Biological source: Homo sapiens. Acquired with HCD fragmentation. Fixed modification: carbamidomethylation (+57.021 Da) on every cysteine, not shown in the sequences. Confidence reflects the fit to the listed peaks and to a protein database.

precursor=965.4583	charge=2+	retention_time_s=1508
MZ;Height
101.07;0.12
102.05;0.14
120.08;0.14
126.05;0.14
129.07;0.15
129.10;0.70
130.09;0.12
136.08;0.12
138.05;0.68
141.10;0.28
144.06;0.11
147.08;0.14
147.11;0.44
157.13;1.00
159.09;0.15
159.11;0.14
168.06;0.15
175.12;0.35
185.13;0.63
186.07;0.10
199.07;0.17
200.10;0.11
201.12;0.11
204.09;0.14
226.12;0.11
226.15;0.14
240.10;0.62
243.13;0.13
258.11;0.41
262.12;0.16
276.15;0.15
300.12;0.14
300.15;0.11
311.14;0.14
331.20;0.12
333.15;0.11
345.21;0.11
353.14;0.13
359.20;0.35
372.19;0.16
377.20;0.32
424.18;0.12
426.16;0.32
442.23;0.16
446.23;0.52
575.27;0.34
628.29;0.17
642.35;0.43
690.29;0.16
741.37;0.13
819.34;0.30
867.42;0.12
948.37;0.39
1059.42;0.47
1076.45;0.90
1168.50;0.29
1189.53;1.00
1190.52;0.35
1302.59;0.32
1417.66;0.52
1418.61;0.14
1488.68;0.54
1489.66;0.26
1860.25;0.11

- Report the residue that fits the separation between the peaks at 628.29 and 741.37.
  The gap amounts to 113.08; the matching residue is leucine or isoleucine (L/I) at residue mass 113.08.

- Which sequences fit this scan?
  AIEQADLLQEEDESPRS (confidence 0.99)

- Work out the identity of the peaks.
  359.20 y3, 446.23 y4, 575.27 y5, 690.29 y6, 819.34 y7, 948.37 y8, 1076.45 y9, 1189.53 y10, 1302.59 y11, 1417.66 y12, 1488.68 y13, 185.13 b2, 442.23 b4, 628.29 b6, 741.37 b7, 1059.42 y9-NH3, 157.13 a2, 200.10 internal QA, 240.10 internal EQ-H2O, 243.13 internal IE, 258.11 internal EQ, 101.07 imm Q, 102.05 imm E

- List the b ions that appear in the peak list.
  b2, b4, b6 and b7.

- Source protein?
  AP-1 complex subunit sigma-1A (AP1S1, P61966), residues 134 to 150.